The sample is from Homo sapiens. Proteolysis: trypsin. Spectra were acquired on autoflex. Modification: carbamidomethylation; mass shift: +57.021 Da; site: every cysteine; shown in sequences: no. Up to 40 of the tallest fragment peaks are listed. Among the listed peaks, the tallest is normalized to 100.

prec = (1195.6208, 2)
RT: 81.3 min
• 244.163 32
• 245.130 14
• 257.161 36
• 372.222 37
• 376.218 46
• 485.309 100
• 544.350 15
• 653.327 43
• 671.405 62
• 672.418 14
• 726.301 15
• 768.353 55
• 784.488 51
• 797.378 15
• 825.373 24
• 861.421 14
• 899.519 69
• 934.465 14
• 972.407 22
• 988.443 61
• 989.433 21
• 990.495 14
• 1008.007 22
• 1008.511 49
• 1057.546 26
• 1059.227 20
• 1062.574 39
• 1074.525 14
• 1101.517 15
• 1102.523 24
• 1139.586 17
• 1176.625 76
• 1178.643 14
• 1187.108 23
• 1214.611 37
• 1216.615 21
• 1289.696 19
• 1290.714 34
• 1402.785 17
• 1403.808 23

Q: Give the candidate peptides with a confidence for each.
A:
  LYVYNDGYLLNYDLSVLQKP 99%

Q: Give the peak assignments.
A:
y2: 244.163
y3: 372.222
y4: 485.309
y6: 671.405
y7: 784.488
y8: 899.519
y9: 1062.574
y10: 1176.625
y11: 1289.696
y12: 1402.785
y17 2+: 1008.007
y18 2+: 1057.546
b3: 376.218
b5: 653.327
b6: 768.353
b7: 825.373
b8: 988.443
b9: 1101.517
b10: 1214.611
a7: 797.378
parent-NH3 2+: 1187.108
QK internal: 257.161
y17 2+ 13C: 1008.511

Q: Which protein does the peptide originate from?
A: Olfactomedin-4 (OLFM4, Q6UX06), residues 490 to 509.

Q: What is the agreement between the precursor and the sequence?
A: Expected m/z 1195.6176; deviation +2.7 ppm.

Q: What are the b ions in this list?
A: b3, b5, b6, b7, b8, b9 and b10.